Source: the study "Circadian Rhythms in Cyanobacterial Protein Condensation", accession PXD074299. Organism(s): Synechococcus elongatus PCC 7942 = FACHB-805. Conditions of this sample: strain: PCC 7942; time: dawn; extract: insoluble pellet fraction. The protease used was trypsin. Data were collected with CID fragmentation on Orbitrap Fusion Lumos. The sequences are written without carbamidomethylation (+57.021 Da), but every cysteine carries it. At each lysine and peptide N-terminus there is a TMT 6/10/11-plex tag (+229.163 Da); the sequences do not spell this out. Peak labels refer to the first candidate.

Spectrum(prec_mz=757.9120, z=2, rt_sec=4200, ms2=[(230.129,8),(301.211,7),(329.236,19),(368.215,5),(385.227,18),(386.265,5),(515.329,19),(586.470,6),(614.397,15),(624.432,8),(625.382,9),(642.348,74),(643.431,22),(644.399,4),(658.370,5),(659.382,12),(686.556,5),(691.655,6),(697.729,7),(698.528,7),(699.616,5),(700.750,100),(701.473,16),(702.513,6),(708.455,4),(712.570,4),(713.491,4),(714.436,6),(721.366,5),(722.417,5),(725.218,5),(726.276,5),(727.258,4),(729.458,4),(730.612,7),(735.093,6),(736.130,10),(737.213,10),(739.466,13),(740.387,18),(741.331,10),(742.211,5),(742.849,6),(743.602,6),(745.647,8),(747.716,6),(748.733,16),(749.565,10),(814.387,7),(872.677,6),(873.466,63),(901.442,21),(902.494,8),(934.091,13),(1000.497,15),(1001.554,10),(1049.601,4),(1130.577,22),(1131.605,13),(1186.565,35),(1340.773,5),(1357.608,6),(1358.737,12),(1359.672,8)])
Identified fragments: y5 (642.348); y7 +GN(+0.98) (814.387); y8 +S (901.442); y9 +V (1000.497); y10 +W (1186.565); b1 +V (329.236); b2 +W (515.329); b3 +V (614.397); b6 +SGN(+0.98) (873.466); b7 +Q (1001.554); b8 +E (1130.577); y3-NH3 (368.215)
Proposed sequence: VWVSGN(+0.98)QEPLR
Match probability: 99%
Mods: deamidation on N6 | Chemical formula: C65[13C]4H108N17[15N]O20 | Calculated monoisotopic mass: 1513.8092 Da | Error: +0.2 ppm | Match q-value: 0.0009 | Protein: Nucleoid-associated protein Synpcc7942_0464 (Synpcc7942_0464, Q8GMT0) | Protein's organism: Synechococcus elongatus | Observed mass: 1513.809 Da | Residues whose order the peaks leave open: G5-N6, P9-R11